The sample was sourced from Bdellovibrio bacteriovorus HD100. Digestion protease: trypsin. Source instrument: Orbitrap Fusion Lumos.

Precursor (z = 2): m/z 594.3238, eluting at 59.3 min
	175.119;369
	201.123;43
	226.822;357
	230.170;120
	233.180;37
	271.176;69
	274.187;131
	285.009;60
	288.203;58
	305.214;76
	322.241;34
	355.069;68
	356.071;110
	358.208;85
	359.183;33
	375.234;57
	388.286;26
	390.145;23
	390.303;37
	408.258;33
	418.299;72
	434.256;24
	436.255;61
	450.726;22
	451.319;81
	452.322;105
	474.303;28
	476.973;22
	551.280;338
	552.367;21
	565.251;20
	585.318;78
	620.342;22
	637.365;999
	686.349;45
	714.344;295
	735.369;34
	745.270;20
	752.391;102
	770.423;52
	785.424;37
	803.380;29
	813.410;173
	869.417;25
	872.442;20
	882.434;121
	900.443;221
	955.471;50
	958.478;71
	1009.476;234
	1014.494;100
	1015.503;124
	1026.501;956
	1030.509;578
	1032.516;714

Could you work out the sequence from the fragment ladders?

The neutral mass calculated from the precursor m/z 594.3238 and charge 2+ is 1186.633 Da.

Stepping through the y ions from the C-terminus, beginning from water plus a proton (19.018):
y1 175.119: +156.101 = R
y2 288.203: +113.084 = L/I
y3 375.234: +87.031 = S
y4 474.303: +99.069 = V
y5 637.365: +163.062 = Y
y6 752.391: +115.026 = D
Beyond the last y ion, up to the whole peptide (MH+): 435.25 = M with the terminal +304.21

For the b series, read from the N-terminus and start from a proton (1.007):
b1 436.255: +435.248 = M with the terminal +304.21
b2 551.280: +115.025 = D
b3 714.344: +163.064 = Y
b4 813.410: +99.066 = V
b5 900.443: +87.033 = S
Subtract the last b ion from the whole peptide (MH+, less water): 269.19 = tentatively L/I + R, order unknown

The peptide matched here is [+304.2071]-MDYVSIR; its mass is calculated as 1186.634 Da. The masses do not tell L from I, so that choice is not read from the ladders.

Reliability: 99%
Ion assignments:
y1: 175.119
SI internal: 201.123
y2-NH3: 271.176
y2: 288.203
whole tag: 305.214
y3-NH3: 358.208
y3: 375.234
a1: 408.258
b1: 436.255
y4: 474.303
b2: 551.280
precursor-H2O^2+: 585.318
y5-NH3: 620.342
y5: 637.365
a3: 686.349
b3: 714.344
y6-NH3: 735.369
y6: 752.391
b4: 813.410
b5-H2O: 882.434
b5: 900.443